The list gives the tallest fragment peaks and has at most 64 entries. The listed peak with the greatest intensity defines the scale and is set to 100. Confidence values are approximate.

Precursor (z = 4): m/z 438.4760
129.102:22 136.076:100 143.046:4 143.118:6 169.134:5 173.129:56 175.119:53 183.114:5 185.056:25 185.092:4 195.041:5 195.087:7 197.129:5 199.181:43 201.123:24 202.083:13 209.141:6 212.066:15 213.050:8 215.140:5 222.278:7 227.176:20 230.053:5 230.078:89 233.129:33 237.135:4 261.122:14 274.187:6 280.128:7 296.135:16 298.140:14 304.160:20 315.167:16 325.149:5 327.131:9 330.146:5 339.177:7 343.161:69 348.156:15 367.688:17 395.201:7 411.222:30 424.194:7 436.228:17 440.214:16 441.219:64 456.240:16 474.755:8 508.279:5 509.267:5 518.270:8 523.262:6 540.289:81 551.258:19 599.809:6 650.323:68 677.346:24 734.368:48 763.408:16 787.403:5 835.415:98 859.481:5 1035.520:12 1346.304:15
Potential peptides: {"DNLIPYSLTGHVHER": 0.99}
Molecular formula: C77H119N23O24 | Theoretical neutral mass: 1749.8798 Da | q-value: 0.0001 | Protein: Semialdehyde dehydrogenase NAD-binding domain-containing protein (BJF96_g8554, A0A2J8DS26) | Residues: 275-289 | Species: Verticillium dahliae
Fragment annotation:
mz,ion
175.119,y1
304.160,y2
441.219,y3
540.289,y4
677.346,y5
339.177,y5(2+)
734.368,y6
367.688,y6(2+)
835.415,y7
474.755,y8(2+)
518.270,y9(2+)
230.078,b2
343.161,b3
456.240,b4
424.194,y3-NH3
523.262,y4-NH3
509.267,y9-H2O(2+)
212.066,b2-H2O
213.050,b2-NH3
325.149,b3-H2O
202.083,a2
315.167,a3
173.129,internal SL-CO
183.114,internal SL-H2O
195.087,internal GH
197.129,internal LT-H2O
199.181,internal LI-CO
201.123,internal SL
209.141,internal HV-CO
215.140,internal LT
227.176,internal LI
233.129,internal PY-CO
237.135,internal HV
261.122,internal PY
296.135,internal TGH
330.146,internal PYS-H2O
348.156,internal PYS
395.201,internal TGHV
136.076,Y immonium

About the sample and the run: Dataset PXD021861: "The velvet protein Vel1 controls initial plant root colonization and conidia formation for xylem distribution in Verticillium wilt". Sampled organism(s): Verticillium dahliae JR2. Sample details: strain: JR2; material: mycelium; medium: potato dextrose medium; time: 72 h growth; extract: GFP-Trap affinity pull-down. Enzymatic digestion was performed using trypsin. Mass spectrometer used: Q Exactive HF. Note that fragments of known charge are reported as if singly charged.